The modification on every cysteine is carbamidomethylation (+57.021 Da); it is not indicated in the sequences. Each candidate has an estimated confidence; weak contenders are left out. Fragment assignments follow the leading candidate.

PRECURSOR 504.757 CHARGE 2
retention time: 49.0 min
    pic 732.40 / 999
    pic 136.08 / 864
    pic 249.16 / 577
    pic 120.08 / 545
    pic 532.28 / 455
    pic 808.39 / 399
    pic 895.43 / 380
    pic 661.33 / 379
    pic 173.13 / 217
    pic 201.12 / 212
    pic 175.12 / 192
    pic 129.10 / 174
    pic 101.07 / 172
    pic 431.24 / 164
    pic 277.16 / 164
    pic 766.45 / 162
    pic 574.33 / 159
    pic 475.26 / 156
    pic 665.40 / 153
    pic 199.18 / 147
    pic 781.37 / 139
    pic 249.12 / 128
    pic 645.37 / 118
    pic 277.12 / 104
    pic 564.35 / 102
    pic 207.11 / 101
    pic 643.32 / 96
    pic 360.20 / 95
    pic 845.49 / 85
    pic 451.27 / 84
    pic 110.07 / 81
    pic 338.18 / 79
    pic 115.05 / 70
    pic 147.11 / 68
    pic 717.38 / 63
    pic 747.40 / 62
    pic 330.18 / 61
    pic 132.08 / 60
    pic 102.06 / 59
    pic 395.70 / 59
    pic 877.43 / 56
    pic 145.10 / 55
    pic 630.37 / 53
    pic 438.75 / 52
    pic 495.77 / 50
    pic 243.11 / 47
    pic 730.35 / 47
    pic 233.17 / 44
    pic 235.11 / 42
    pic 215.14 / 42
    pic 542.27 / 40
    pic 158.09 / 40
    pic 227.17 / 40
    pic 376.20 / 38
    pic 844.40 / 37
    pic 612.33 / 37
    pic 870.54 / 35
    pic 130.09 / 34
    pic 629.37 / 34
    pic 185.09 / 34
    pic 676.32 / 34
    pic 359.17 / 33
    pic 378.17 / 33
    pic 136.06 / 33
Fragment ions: y1 175.12; y3 360.20; y4 431.24; y5 532.28; y6 661.33; y7 808.39; y8 895.43; b2 201.12; y1-NH3 158.09; y6-H2O 643.32; y7-H2O 2+ 395.70; b3-H2O 330.18; a2 173.13; FET internal 378.17; immonium E 102.06; immonium F 120.08
Best candidate: LSFETAANR
Confidence: 99%
Mods: none
Formula: C43H69N13O15
Calculated mass: 1007.5036 Da
Bond coverage: 7 of 8
Neutral mass: 1007.499 Da
Stretches of unproven order: A7-N8
Further peaks fit a co-eluting peptide: YLSAVVNSR (2+), giving b2 277.16; y3 376.20; y4 475.26; y5 574.33; y6 645.37; y7 732.40; b7 747.40; y8 845.49

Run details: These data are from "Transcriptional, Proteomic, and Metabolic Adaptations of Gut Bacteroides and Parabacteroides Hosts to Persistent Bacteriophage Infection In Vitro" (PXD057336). Protein cleavage by trypsin. For these measurements the instrument was Orbitrap Exploris 480 and fragmentation was done by HCD.